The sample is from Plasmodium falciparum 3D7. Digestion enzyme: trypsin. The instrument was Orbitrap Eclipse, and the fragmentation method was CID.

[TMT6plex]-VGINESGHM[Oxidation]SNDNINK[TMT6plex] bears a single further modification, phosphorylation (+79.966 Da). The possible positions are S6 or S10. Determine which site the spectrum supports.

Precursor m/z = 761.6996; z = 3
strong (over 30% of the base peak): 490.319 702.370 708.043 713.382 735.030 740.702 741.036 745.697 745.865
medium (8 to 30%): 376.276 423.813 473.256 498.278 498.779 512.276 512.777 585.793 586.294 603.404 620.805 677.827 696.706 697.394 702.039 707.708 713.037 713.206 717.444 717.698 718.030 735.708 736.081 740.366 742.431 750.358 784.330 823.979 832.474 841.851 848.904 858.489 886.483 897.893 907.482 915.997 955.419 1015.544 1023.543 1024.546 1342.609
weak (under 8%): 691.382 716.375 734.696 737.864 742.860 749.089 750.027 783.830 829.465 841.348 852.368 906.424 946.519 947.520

S10 is the site: [TMT6plex]-VGINESGHM[Oxidation]S[Phospho]NDNINK[TMT6plex]. Take b8++ at 512.276, b7 at 886.483 and b8 at 1023.543: this evidence fits S10 and not S6.

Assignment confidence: 99%
Ions assigned: y1 at 376.276 | y2 at 490.319 | y3 at 603.404 | y4 at 717.444 | y5 at 832.474 | y6 at 946.519 | b5 at 742.431 | b6 at 829.465 | b7 at 886.483 | b8 at 1023.543 | b8++ at 512.276 | b9++ at 585.793 | b12++ at 783.830 | y7-H3PO4 at 1015.544 | a7 at 858.489 | parent-CH4SO+++ at 740.366 | y6 isotope at 947.520 | b8 isotope at 1024.546